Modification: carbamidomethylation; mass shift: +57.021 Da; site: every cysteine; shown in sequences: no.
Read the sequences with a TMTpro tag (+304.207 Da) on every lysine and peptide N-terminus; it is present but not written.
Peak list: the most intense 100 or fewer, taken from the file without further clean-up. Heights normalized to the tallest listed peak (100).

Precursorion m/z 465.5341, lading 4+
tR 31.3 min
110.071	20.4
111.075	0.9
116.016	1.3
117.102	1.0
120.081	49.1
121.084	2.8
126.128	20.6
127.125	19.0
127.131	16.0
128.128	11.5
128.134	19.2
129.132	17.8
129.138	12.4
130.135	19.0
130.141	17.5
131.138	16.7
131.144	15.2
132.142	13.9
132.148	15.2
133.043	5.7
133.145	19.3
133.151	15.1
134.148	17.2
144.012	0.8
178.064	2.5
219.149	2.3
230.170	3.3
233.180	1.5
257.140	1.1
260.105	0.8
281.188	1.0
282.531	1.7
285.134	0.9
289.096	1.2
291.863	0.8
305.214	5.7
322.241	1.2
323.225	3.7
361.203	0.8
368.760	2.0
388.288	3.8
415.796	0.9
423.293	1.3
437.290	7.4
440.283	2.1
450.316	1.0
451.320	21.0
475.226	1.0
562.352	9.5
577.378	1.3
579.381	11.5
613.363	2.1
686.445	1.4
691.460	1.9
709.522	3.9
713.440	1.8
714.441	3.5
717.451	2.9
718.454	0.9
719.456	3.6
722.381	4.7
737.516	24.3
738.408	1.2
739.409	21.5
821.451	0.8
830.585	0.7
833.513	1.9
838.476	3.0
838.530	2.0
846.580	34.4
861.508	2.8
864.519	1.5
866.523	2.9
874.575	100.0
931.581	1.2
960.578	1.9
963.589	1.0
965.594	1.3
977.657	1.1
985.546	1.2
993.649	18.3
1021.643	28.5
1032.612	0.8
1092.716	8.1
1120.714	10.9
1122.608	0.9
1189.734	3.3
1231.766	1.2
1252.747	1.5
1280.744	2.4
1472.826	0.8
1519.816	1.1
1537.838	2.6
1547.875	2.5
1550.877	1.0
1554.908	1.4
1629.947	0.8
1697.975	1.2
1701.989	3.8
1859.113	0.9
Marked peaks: {"451.32": "y1 +K", "579.38": "y2 +Q", "739.41": "y3 +C", "838.48": "y4 +V", "985.55": "y5 +F", "1122.61": "y6 +H", "737.52": "b1 +K", "874.58": "b2 +H", "1021.64": "b3 +F", "1120.71": "b4 +V", "1280.74": "b5 +C", "562.35": "y2-NH3", "722.38": "y3-NH3", "821.45": "y4-NH3", "709.52": "a1", "846.58": "a2", "993.65": "a3", "1092.72": "a4", "1252.75": "a5", "1859.11": "p", "257.14": "int. HF-CO", "260.11": "int. VC", "285.13": "int. HF", "289.10": "int. CQ", "110.07": "imm H", "120.08": "imm F", "133.04": "imm C(cam)", "305.21": "intact tag", "126.13": "tag reporter", "127.13": "tag reporter", "127.13": "tag reporter", "128.13": "tag reporter", "128.13": "tag reporter", "129.13": "tag reporter", "129.14": "tag reporter", "130.14": "tag reporter", "130.14": "tag reporter", "131.14": "tag reporter", "131.14": "tag reporter", "132.14": "tag reporter", "132.15": "tag reporter", "133.15": "tag reporter", "133.15": "tag reporter", "134.15": "tag reporter", "111.08": "imm H iso1", "121.08": "imm F iso1"}
Peptide candidates:
#1 KHFVCQK | 0.99
Modified residues: only the fixed ones; Elemental formula: C66[13C]21H142N16[15N]6O19S; Precursor mass error: +0.2 ppm; Bonds covered: 6 of 6; Protein match: Phosphatidylinositol 5-phosphate 4-kinase type-2 beta (Pip4k2b, O88377); Location: 26-32; Order not shown by the fragments: none

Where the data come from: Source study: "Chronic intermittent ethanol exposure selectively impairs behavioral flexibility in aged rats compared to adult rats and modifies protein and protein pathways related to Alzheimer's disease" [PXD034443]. Sample species: Rattus norvegicus. The digestion used trypsin. Spectrometer: Q Exactive HF.